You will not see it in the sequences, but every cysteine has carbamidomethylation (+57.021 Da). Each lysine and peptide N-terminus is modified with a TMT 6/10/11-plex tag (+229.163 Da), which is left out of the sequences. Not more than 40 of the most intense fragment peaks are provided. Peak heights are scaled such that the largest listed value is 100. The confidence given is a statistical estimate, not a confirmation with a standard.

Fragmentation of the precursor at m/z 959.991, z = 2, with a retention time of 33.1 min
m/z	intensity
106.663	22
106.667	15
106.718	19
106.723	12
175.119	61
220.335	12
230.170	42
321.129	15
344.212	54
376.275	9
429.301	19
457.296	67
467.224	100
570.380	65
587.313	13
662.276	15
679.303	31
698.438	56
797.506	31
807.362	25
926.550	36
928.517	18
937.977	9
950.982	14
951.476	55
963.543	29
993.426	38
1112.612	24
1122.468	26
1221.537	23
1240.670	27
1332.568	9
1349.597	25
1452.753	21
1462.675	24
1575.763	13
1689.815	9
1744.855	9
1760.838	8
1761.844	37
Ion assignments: y1 175.119; y3 467.224; y5 679.303; y6 807.362; y8 993.426; y9 1122.468; y10 1221.537; y11 1349.597; y12 1462.675; y13 1575.763; b1 344.212; b2 457.296; b3 570.380; b4 698.438; b5 797.506; b6 926.550; b8 1112.612; b9 1240.670; b11 1452.753; b13 1744.855; y5-NH3 662.276; y11-NH3 1332.568; a2 429.301; precursor-H2O²⁺ 950.982; precursor-NH3²⁺ 951.476; intact tag 230.170
Candidate: NLLQVEGEQPDYER - 0.99
Modified residues: only the fixed ones | Formula: C80[13C]4H132N21[15N]O29 | Monoisotopic mass: 1917.9635 Da | Explained intensity: 80% | Cleavages seen: 10 of 13 | Species: Oceanidesulfovibrio marinus | Precursor neutral mass: 1917.967 Da | Residues the ladder does not order: G7-E8, P10-D11, Y12-E13

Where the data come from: In terms of species, the sample is from Oceanidesulfovibrio marinus. Sample conditions: run type: fraction series; strain: CS1; material: cells. enzyme=trypsin. Spectra from Q Exactive Plus, fragmentation method HCD.